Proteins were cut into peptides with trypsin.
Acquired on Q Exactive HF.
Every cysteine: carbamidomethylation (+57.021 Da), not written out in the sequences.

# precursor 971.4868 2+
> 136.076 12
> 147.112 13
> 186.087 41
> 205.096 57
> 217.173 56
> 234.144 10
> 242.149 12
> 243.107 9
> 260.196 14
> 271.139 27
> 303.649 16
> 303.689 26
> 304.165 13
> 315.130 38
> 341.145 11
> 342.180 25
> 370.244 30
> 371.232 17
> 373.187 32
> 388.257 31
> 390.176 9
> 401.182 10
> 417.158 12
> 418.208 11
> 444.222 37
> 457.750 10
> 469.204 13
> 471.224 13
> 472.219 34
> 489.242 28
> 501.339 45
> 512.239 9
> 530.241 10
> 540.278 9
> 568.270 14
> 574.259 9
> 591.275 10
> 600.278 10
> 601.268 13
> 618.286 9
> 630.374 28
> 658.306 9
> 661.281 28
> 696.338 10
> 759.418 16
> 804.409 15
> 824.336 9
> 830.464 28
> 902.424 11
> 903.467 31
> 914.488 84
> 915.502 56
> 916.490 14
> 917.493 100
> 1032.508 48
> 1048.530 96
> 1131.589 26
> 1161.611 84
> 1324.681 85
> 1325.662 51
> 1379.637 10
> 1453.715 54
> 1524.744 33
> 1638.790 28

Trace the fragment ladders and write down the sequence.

The uncharged mass of the precursor at m/z 971.4868 (2+) is 1940.959 Da.

y ladder, read from the C-terminal end, beginning with water plus a proton (19.018):
y1 147.112: +128.094 = K
y2 260.196: +113.084 = L/I
y3 388.257: +128.061 = Q
y4 501.339: +113.082 = L/I
y5 630.374: +129.035 = E
y6 759.418: +129.044 = E
y7 830.464: +71.046 = A
y8 917.493: +87.029 = S
y9 1048.530: +131.037 = M
y10 1161.611: +113.081 = L/I
y11 1324.681: +163.070 = Y
y12 1453.715: +129.034 = E
y13 1524.744: +71.029 = A
y14 1638.790: +114.046 = N
Difference between MH+ and the last y ion: 303.18 = a gap consistent with F + R

The b ladder begins at 1.007 (a proton) and is read from the N-terminus:
b2 205.096: +204.089 = a gap consistent with F + G
b3 304.165: +99.069 = V
b4 418.208: +114.043 = N
b5 489.242: +71.034 = A
b6 618.286: +129.044 = E

The steps fix [gap 204.089]VNAEYLMSAEELQLK, where a mass stands for residues that they leave open. I and L are not distinguished.

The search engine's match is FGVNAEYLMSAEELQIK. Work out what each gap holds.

204.089 Da is FG, whose residues add up to 204.090.
Whole peptide: calculated 1940.955 Da, measured 1940.959.

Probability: 99%
Interpreted peaks:
136.076	immonium Y
147.112	y_1
186.087	NA internal
205.096	b_2
242.149	LQ internal
260.196	y_2
271.139	GVN internal
304.165	b_3
315.130	NAE internal
370.244	y_3-H2O
371.232	y_3-NH3
388.257	y_3
401.182	b_4-NH3
417.158	SAEE internal
418.208	b_4
472.219	b_5-NH3
489.242	b_5
501.339	y_4
600.278	b_6-H2O
601.268	b_6-NH3
618.286	b_6
630.374	y_5
759.418	y_6
830.464	y_7
917.493	y_8
1048.530	y_9
1161.611	y_10
1324.681	y_11
1453.715	y_12
1524.744	y_13
1638.790	y_14